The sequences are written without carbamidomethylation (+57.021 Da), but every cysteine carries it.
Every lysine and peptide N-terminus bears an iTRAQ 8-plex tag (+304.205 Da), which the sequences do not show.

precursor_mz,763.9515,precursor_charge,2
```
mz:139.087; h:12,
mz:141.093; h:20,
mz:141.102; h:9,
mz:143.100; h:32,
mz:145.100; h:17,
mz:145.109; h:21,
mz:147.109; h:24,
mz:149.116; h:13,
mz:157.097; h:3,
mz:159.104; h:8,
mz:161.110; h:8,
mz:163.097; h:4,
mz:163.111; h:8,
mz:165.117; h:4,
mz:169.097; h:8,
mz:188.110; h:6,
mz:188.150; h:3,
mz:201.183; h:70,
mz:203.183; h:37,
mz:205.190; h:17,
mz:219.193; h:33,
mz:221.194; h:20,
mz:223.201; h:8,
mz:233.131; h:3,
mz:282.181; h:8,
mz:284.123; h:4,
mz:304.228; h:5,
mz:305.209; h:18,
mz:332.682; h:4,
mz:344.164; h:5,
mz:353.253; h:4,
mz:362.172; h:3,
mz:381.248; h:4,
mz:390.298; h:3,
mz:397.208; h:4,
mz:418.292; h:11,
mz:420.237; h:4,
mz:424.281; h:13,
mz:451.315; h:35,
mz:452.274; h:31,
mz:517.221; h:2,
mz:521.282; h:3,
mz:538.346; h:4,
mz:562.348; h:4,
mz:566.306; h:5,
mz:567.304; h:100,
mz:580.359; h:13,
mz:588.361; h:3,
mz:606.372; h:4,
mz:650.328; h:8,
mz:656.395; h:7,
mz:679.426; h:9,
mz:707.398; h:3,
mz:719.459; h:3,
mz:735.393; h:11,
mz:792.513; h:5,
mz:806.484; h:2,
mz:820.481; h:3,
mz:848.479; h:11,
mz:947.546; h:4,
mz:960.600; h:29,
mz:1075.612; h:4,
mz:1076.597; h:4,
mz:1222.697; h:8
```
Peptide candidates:
#1 FDPALVEK - confident
Calculated mass: 1525.8966 Da | Precursor mass error: -5.3 ppm | Intensity explained: 40% | Protein match: Putative sensor protein (MAE_56750, B0JHT5) | Residues: 420-427 | Stretches of unproven order: P3-A4
Annotation:
```
mz:139.087; h:12; label:?,
mz:141.093; h:20; label:?,
mz:141.102; h:9; label:?,
mz:143.100; h:32; label:?,
mz:145.100; h:17; label:?,
mz:145.109; h:21; label:?,
mz:147.109; h:24; label:?,
mz:149.116; h:13; label:?,
mz:157.097; h:3; label:?,
mz:159.104; h:8; label:?,
mz:161.110; h:8; label:?,
mz:163.097; h:4; label:?,
mz:163.111; h:8; label:?,
mz:165.117; h:4; label:?,
mz:169.097; h:8; label:?,
mz:188.110; h:6; label:?,
mz:188.150; h:3; label:?,
mz:201.183; h:70; label:?,
mz:203.183; h:37; label:?,
mz:205.190; h:17; label:?,
mz:219.193; h:33; label:?,
mz:221.194; h:20; label:?,
mz:223.201; h:8; label:?,
mz:233.131; h:3; label:?,
mz:282.181; h:8; label:int(PAL),
mz:284.123; h:4; label:int(DPA),
mz:304.228; h:5; label:?,
mz:305.209; h:18; label:tag ion,
mz:332.682; h:4; label:?,
mz:344.164; h:5; label:?,
mz:353.253; h:4; label:?,
mz:362.172; h:3; label:?,
mz:381.248; h:4; label:int(PALV),
mz:390.298; h:3; label:?,
mz:397.208; h:4; label:int(DPAL),
mz:418.292; h:11; label:?,
mz:420.237; h:4; label:?,
mz:424.281; h:13; label:a1,
mz:451.315; h:35; label:y1,
mz:452.274; h:31; label:b1,
mz:517.221; h:2; label:?,
mz:521.282; h:3; label:?,
mz:538.346; h:4; label:?,
mz:562.348; h:4; label:y2-H2O,
mz:566.306; h:5; label:?,
mz:567.304; h:100; label:b2,
mz:580.359; h:13; label:y2,
mz:588.361; h:3; label:?,
mz:606.372; h:4; label:?,
mz:650.328; h:8; label:?,
mz:656.395; h:7; label:?,
mz:679.426; h:9; label:y3,
mz:707.398; h:3; label:a4,
mz:719.459; h:3; label:?,
mz:735.393; h:11; label:b4,
mz:792.513; h:5; label:y4,
mz:806.484; h:2; label:?,
mz:820.481; h:3; label:a5,
mz:848.479; h:11; label:b5,
mz:947.546; h:4; label:b6,
mz:960.600; h:29; label:y6,
mz:1075.612; h:4; label:y7,
mz:1076.597; h:4; label:b7,
mz:1222.697; h:8; label:?
```

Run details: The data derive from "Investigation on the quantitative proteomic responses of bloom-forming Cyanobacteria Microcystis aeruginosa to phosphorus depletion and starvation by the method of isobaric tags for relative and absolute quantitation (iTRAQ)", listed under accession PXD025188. The sample analysed here came from Microcystis aeruginosa. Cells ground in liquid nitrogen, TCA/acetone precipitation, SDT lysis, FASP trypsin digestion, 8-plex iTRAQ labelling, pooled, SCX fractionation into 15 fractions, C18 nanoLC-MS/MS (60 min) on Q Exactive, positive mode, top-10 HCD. Recorded for this sample: strain: FACHB-905; material: cells; medium: BG-11 with varied phosphorus; time: 7 days; mixed conditions: phosphorus 5.4 mg/L (2 replicates), 0.054 mg/L (3 replicates), 0 mg/L (3 replicates); fraction: SCX fraction 6. Digestion: trypsin. MS instrument: Q Exactive HF | fragmentation: HCD.